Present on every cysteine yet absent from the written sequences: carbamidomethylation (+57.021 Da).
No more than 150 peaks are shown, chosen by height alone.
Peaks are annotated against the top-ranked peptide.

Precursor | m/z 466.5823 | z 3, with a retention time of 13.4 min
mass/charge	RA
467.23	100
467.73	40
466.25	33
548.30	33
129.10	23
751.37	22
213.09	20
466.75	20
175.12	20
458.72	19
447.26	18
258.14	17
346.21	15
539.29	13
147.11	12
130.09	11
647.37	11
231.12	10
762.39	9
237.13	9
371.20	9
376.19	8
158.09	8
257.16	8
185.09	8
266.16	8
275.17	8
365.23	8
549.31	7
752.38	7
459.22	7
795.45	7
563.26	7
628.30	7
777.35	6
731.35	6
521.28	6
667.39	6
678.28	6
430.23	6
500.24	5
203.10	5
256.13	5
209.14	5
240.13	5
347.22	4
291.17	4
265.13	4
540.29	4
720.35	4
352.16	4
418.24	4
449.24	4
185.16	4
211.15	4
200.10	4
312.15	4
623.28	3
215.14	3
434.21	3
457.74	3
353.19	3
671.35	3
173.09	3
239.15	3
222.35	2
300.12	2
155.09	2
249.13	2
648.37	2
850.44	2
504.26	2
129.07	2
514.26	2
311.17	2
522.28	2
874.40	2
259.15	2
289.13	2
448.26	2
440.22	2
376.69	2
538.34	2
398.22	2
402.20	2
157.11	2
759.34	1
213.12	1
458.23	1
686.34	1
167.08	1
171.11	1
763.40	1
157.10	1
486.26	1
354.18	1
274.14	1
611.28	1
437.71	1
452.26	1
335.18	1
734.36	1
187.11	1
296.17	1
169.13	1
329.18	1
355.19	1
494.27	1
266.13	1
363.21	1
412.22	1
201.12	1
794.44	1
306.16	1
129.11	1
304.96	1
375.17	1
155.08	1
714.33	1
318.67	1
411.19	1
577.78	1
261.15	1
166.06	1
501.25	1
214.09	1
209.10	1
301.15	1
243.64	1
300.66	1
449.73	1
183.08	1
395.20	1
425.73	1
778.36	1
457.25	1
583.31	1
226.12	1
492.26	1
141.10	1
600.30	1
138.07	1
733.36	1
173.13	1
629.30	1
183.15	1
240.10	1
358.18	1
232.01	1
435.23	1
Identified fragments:
  147.11 y1 +K
  275.17 y2 +Q
  346.21 y3 +A
  447.26 y4 +T
  548.30 y5 +T
  647.37 y6 +V
  762.39 y7 +D
  430.23 y8^2 +P
  266.16 b2 +KH
  365.23 b3 +V
  452.26 b4 +S
  539.29 b5 +S
  318.67 b6^2 +P
  751.37 b7 +D
  376.19 b7^2
  850.44 b8 +V
  425.73 b8^2
  129.10 y1-18
  130.09 y1-17
  257.16 y2-18
  258.14 y2-17
  329.18 y3-17
  249.13 b2-17
  347.22 b3-18
  435.23 b4-17
  521.28 b5-18
  261.15 b5-18^2
  733.36 b7-18
  256.13 VSS-18 internal
  274.14 VSS internal
  300.12 SPD internal
  301.15 TAQ internal
  312.15 PDV internal
  402.20 TTAQ internal
  411.19 HVSS internal
  259.15 y2-17+i
  448.26 y4+i
  540.29 b5+i
  549.31 y5+i
  648.37 y6+i
  752.38 b7+i
  763.40 y7+i
What it could be: {"KHVSSPDVTTAQK": "very high, 99%"}
PTMs: none
Molecular formula: C59H100N18O21
Theoretical neutral mass: 1396.7310 Da
Intensity explained: 36%
From protein: Tyrosyl-DNA phosphodiesterase 1 (Tdp1, Q8BJ37)
Position in protein: 115-127
Organism: Mus musculus
Residues the ladder does not order: K1-H2

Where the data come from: Taxon: Mus musculus. Conditions of this sample: material: male germ cells; time: round spermatids; fraction: fraction 1. The sample was digested using trypsin. These are HCD spectra acquired on Q Exactive HF.